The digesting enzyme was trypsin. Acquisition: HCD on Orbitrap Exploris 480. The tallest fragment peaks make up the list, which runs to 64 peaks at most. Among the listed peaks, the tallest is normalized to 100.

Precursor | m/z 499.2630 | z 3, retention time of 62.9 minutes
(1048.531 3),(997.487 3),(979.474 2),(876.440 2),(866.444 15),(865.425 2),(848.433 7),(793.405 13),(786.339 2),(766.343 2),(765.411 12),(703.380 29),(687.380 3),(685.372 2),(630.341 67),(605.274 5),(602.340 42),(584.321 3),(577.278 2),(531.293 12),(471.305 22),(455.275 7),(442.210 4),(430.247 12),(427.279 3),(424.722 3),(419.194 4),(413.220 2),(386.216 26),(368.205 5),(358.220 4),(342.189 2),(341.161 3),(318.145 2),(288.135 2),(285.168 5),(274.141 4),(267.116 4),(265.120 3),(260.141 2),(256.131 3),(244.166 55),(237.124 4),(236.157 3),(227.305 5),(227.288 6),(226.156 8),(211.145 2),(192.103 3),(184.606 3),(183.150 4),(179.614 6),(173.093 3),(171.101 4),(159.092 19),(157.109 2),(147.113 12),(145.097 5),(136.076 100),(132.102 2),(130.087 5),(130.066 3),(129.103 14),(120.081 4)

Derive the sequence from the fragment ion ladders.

Neutral precursor mass: 1494.767 Da, from m/z 499.2630 at charge 3+.

y series, read from the C-terminus, starting from water plus a proton (19.018):
y1 147.113: +128.095 = K
y2 244.166: +97.053 = P
y3 430.247: +186.081 = W
y4 531.293: +101.046 = T
y6 703.380: +172.087 = a gap, perhaps A + T
y7 866.444: +163.064 = Y
y8 997.487: +131.043 = M
Step from the last y ion to MH+: 498.29 = an unread stretch

b series (read from the N-terminus; start 1.007, a proton):
b2 285.168: +284.161 = a gap, perhaps Q + R
b3 386.216: +101.048 = T
b5 630.341: +244.125 = a gap, perhaps F + P, or L/I + M
b6 793.405: +163.064 = Y

Between the cleavages of b 386.216 and y 997.487, by the precursor mass: 113.08 = L/I

Putting the steps together: [284.161 Da]TLMY[172.087 Da]TWPK. This is not a full sequence. Read L as L or I.

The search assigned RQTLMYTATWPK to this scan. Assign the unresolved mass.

RQ weighs 284.160, for the gap of 284.161.
TA weighs 172.085, for the gap of 172.087.
The whole peptide comes to 1494.765 Da, against 1494.767 measured.

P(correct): 0.99
Peak labels: y1 = 147.11 | y2 = 244.17 | y3 = 430.25 | y4 = 531.29 | y6 = 703.38 | y7 = 866.44 | y8 = 997.49 | b2 = 285.17 | b3 = 386.22 | b5 = 630.34 | b6 = 793.41 | y1-H2O = 129.10 | y1-NH3 = 130.09 | y2-H2O = 226.16 | y3-NH3 = 413.22 | y5-H2O = 584.32 | y6-H2O = 685.37 | y7-H2O = 848.43 | y7-H2O^2 = 424.72 | y8-H2O = 979.47 | b3-H2O = 368.21 | b3-H2O^2 = 184.61 | b7-H2O = 876.44 | b9-H2O = 1048.53 | a3 = 358.22 | a6 = 765.41 | int(TA-CO) = 145.10 | int(TA) = 173.09 | int(YT-CO) = 237.12 | int(TAT-H2O) = 256.13 | int(TW-CO) = 260.14 | int(YT) = 265.12 | int(TAT) = 274.14 | int(TW) = 288.14 | Imm-Y = 136.08 | Imm-W = 159.09